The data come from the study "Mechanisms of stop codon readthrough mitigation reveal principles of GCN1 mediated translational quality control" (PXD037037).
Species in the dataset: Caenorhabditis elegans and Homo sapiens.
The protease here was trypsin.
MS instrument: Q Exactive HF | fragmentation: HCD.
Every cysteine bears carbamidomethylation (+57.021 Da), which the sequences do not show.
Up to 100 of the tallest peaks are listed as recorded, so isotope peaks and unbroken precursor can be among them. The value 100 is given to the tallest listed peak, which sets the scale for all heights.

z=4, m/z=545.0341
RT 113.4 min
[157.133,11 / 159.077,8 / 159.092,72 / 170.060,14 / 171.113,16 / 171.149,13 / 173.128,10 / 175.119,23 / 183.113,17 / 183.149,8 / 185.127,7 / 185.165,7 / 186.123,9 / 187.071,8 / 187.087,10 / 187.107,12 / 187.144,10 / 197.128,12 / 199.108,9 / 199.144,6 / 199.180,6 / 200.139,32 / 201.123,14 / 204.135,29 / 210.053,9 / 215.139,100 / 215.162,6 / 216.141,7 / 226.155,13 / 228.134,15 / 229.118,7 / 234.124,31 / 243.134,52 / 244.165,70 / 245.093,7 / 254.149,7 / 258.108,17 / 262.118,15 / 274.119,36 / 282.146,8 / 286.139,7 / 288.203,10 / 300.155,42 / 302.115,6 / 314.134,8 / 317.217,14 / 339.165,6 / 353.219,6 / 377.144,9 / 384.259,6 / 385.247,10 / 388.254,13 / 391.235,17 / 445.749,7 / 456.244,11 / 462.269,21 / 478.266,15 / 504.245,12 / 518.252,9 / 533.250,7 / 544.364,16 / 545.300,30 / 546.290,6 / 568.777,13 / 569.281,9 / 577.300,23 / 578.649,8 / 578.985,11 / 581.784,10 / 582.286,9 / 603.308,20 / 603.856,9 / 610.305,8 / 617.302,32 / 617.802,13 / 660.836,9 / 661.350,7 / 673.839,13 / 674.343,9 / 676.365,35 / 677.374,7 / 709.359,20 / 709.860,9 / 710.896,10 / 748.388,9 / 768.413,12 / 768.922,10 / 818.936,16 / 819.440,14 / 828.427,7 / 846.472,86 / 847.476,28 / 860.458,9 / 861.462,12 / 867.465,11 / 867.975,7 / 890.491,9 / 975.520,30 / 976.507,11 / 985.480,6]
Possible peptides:
  AADWPTDVDNRINHAIAIGK, probability 0.99
Modified residues: none
Calculated monoisotopic mass: 2176.1025 Da
Precursor mass error: +2.2 ppm
Neutral mass: 2176.107 Da
Order not shown by the fragments: A1-D3, V8-D9, N10-I16, G19-K20
What each peak is:
imm(W) 159.092
y2-H2O 186.123
y2-NH3 187.107
y2 204.135
b3 258.108
y3 317.217
y4 388.254
y16^3+ 578.649
y16^3+ 13C 578.985
y11^2+ 603.856
y13^2+ 710.896
y14^2+ 768.413
y15^2+ 818.936
y15^2+ 13C 819.440
y16^2+ 867.465